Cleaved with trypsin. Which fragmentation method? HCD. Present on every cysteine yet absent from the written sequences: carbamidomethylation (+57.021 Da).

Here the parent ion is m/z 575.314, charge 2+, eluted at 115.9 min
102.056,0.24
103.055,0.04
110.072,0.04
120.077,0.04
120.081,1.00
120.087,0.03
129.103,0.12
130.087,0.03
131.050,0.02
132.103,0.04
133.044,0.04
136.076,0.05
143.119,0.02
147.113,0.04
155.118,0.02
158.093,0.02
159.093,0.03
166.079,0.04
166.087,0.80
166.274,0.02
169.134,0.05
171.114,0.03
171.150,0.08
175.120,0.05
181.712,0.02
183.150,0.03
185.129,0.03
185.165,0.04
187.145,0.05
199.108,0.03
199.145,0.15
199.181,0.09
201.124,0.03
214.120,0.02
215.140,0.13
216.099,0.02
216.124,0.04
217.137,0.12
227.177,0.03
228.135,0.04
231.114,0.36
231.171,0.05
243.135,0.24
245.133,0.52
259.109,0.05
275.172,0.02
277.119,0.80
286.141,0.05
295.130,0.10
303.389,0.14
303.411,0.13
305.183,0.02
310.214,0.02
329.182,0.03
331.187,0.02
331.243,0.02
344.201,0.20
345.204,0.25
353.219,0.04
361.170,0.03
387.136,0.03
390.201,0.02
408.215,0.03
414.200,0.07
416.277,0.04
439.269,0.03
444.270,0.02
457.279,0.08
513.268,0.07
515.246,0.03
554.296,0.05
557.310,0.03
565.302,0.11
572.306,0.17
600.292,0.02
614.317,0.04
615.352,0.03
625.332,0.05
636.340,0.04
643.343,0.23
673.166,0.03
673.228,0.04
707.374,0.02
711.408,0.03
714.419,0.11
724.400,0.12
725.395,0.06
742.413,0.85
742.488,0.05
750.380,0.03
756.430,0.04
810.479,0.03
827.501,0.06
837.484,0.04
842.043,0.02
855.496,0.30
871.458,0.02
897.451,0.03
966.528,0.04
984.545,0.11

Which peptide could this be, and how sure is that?
KTNLDAVIEF [confident]

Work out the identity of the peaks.
* 102.056 = imm E
* 120.081 = imm F
* 143.119 = int(AV-CO)
* 166.087 = y1
* 171.114 = int(AV)
* 215.140 = int(IE-CO)
* 216.099 = int(TN)
* 228.135 = int(NL)
* 243.135 = int(IE)
* 277.119 = y2-H2O
* 286.141 = int(DAV)
* 295.130 = y2
* 329.182 = int(TNL)
* 390.201 = y3-H2O
* 408.215 = y3
* 414.200 = int(NLDA)
* 439.269 = b4-H2O
* 457.279 = b4
* 554.296 = b5-H2O
* 572.306 = b5
* 615.352 = a6
* 625.332 = b6-H2O
* 643.343 = b6
* 714.419 = a7
* 724.400 = b7-H2O
* 742.413 = b7
* 827.501 = a8
* 837.484 = b8-H2O
* 855.496 = b8
* 966.528 = b9-H2O
* 984.545 = b9

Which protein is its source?
Adenylate kinase 2 (Ak2, Q9U915), residues 122 to 131.

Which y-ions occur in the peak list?
y1, y2 and y3.

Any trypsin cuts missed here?
Yes, 1; the enzyme did not cut after K1.

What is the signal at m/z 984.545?
m/z: 984.545 | Ion: b9 | Description: the first 9 residues (KTNLDAVIE), charge 1+